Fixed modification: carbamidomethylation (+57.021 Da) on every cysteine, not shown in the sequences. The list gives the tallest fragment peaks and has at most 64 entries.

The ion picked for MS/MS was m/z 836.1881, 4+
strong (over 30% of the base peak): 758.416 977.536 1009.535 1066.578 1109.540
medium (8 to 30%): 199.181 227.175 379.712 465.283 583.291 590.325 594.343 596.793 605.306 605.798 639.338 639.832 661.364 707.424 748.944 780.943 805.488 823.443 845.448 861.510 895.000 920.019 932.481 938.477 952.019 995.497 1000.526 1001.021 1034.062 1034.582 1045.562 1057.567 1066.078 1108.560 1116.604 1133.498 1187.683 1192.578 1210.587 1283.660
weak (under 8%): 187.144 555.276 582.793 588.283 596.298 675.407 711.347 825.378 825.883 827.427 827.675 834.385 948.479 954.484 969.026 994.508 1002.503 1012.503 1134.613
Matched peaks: no assignments
Best match: no peptide assigned
Measured neutral mass: 3340.723 Da

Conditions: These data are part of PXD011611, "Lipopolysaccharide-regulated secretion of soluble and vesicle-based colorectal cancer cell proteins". The sample derives from Homo sapiens. Experimental condition: health: colorectal cancer. Digest: trypsin. Peptides were fragmented with HCD and the spectra were recorded on Q Exactive.